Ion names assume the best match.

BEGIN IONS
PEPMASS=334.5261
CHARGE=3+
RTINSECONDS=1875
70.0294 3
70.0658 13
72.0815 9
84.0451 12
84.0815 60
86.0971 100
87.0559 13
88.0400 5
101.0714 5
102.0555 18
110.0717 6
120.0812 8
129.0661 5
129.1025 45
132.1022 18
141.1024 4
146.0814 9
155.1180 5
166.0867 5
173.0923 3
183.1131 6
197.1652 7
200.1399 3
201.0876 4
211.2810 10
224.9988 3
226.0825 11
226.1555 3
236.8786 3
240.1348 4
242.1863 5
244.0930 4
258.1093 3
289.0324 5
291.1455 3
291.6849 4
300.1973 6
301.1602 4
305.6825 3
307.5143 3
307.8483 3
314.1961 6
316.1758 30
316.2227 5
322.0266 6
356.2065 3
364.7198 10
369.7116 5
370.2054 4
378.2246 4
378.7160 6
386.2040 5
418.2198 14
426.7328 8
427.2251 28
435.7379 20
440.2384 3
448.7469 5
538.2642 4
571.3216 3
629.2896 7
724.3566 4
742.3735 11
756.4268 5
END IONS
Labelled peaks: 132.10: y1 | 242.19: b2 | 314.20: b6++ | 756.43: b7 | 378.72: b7++ | 435.74: b8++ | 742.37: y7-H2O | 305.68: b6-NH3++ | 369.71: b7-H2O++ | 370.21: b7-NH3++ | 426.73: b8-H2O++ | 427.23: b8-NH3++ | 258.11: int. EGA | 386.20: int. KEGA | 84.05: imm. E-H2O | 84.08: imm. K-NH3 | 86.10: imm. L/I | 87.06: imm. N | 102.06: imm. E
Peptide: KLKEGAENL (50%); or KIKEGAENL (50%)
Leucine and isoleucine cannot be told apart here.

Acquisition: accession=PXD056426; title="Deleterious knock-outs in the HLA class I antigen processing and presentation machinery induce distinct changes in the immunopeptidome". Species sampled: Homo sapiens. Recorded for this sample: strain: HAP1; material: cultured cells; extract: HLA class I immunopeptides (W6/32 immunoprecipitation). No protease step here; the peptides were measured undigested. Mass spectrometer Q Exactive HF, fragmentation HCD.